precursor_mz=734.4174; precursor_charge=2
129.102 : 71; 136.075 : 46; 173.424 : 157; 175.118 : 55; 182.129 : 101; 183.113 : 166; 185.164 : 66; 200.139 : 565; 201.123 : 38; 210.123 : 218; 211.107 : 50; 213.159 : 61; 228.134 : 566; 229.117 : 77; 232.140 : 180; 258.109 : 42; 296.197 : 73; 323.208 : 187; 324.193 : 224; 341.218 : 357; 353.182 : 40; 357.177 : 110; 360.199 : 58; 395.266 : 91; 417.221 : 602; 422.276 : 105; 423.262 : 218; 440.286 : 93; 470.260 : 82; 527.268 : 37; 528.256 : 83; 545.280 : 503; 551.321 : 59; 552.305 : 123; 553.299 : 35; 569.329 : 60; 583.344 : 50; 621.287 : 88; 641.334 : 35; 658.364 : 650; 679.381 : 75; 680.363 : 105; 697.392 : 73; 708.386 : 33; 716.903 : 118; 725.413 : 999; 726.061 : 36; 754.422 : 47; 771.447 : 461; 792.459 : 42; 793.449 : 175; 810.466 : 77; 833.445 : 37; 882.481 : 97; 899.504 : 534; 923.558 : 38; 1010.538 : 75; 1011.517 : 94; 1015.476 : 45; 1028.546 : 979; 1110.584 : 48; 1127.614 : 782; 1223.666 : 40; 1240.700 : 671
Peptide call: QVIVEQLLQGQGR
Confidence in the match: secure
Competing matches: none in contention
Elemental formula: C63H110N20O20
Calculated monoisotopic mass: 1466.8205 Da
Error: -0.2 ppm
Cleavages seen: 11 of 12
Precursor neutral mass: 1466.820 Da
Order not shown by the fragments: Q1-V2
Ion assignments:
y1 175.118
internal VI-CO 185.164
a2 200.139
internal VE-CO 201.123
b2-H2O 210.123
b2-NH3 211.107
internal VI 213.159
b2 228.134
internal VE 229.117
y2 232.140
internal EQ 258.109
b3-H2O 323.208
b3-NH3 324.193
b3 341.218
internal VEQ 357.177
y3 360.199
y4 417.221
b4-H2O 422.276
b4-NH3 423.262
b4 440.286
internal IVEQ 470.260
y5-NH3 528.256
y5 545.280
b5-H2O 551.321
b5-NH3 552.305
b5 569.329
y6-NH3 641.334
y6 658.364
b6-H2O 679.381
b6-NH3 680.363
b6 697.392
p-H2O²⁺ 725.413
y7-NH3 754.422
y7 771.447
b7-H2O 792.459
b7-NH3 793.449
b7 810.466
y8-NH3 882.481
y8 899.504
b8 923.558
y9-H2O 1010.538
y9-NH3 1011.517
y9 1028.546
y10-NH3 1110.584
y10 1127.614
y11-NH3 1223.666
y11 1240.700

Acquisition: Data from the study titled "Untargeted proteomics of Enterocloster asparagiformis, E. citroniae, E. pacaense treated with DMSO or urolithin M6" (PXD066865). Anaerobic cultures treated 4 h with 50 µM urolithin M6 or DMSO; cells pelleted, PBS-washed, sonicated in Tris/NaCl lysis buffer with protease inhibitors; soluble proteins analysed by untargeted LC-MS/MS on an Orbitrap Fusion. For digestion, trypsin was used. Instrument for these spectra: Orbitrap Fusion.